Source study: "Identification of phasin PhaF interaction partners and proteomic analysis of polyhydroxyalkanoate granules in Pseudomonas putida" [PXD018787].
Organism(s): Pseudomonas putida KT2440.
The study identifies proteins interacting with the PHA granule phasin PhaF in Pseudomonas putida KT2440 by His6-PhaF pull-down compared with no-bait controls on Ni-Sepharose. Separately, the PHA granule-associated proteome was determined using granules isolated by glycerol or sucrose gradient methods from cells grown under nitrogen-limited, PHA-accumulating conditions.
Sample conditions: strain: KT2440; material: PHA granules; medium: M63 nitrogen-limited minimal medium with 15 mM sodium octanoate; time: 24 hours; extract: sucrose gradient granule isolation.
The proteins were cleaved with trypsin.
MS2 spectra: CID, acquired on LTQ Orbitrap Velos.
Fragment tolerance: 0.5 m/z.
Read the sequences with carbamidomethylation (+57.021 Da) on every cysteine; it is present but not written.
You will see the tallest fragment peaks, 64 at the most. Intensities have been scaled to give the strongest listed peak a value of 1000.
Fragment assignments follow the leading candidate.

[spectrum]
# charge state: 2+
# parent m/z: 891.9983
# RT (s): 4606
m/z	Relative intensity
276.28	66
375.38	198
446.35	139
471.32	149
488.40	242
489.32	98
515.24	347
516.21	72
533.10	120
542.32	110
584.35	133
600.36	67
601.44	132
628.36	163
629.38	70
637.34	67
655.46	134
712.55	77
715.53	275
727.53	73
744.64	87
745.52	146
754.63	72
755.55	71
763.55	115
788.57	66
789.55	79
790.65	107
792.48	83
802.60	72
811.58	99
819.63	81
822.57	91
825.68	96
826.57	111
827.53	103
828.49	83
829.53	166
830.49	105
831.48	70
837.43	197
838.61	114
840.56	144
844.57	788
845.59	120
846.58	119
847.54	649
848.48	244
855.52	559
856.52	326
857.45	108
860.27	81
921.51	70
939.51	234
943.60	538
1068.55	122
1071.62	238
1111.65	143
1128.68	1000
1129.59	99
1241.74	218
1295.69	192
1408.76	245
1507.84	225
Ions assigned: {"y2": 276.28, "y3": 375.38, "y4": 488.40, "y5": 601.44, "y6": 715.53, "y7": 844.57, "y8": 943.60, "y9": 1071.62, "y10": 1128.68, "y11": 1241.74, "b5": 542.32, "b6": 655.46, "b7": 712.55, "b8": 840.56, "b9": 939.51, "b10": 1068.55, "b12": 1295.69, "b13": 1408.76, "b14": 1507.84, "y4-NH3": 471.32, "y5-NH3": 584.35, "y7-H2O": 826.57, "y10-NH3": 1111.65, "y15-H2O 2+": 847.54, "b6-H2O": 637.34, "b8-H2O": 822.57, "b9-H2O": 921.51, "y4 iso1": 489.32, "y7 iso1": 845.59, "y10 iso1": 1129.59}
Best match: ALLDELGQVENLLVTR, confident, 99%
Modifications: none
Monoisotopic mass: 1781.9887 Da
Precursor error: -3.7 ppm
Share of listed intensity explained: 61%
Cleavages seen: 10 of 15
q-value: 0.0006
Source protein: Glycosyltransferase (PP_4940, Q88D87)
Position in protein: 168-183
Taxon: Pseudomonas putida
Order taken from the database: A1-E5, T15-R16